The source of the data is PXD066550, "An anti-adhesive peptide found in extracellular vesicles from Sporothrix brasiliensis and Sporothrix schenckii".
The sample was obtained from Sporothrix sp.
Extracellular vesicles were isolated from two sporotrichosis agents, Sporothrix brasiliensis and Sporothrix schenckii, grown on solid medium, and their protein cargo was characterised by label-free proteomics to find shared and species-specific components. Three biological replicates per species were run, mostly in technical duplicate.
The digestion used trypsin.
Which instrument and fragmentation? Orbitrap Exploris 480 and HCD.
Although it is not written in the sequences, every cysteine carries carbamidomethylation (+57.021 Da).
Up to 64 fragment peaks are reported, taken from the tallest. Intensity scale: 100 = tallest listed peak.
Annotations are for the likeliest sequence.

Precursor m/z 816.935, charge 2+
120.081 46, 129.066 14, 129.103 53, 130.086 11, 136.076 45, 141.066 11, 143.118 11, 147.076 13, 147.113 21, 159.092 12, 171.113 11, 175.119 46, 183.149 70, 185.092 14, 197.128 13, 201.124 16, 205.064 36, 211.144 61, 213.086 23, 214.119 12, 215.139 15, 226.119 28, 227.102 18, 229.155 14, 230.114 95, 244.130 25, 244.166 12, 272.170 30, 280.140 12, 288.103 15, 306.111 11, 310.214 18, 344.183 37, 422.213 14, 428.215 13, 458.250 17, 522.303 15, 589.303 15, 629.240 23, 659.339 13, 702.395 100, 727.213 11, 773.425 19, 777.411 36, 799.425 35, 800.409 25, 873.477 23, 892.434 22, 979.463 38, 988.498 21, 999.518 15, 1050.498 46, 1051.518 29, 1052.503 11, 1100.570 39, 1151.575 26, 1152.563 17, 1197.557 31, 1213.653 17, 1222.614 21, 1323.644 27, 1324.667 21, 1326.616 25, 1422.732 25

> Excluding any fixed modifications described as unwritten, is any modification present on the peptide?
Nope.

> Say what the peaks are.
175.119 y1 +R | 659.339 y6 | 873.477 y8 +TL | 988.498 y9 +D | 1151.575 y10 +Y | 1222.614 y11 +A | 1323.644 y12 +T | 1422.732 y13 +V | 211.144 b2 +PI | 310.214 b3 +V | 183.149 a2 | 428.215 LGQE internal | 136.076 immonium Y

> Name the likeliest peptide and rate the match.
PIVTAYDTLGQEGLR, near certain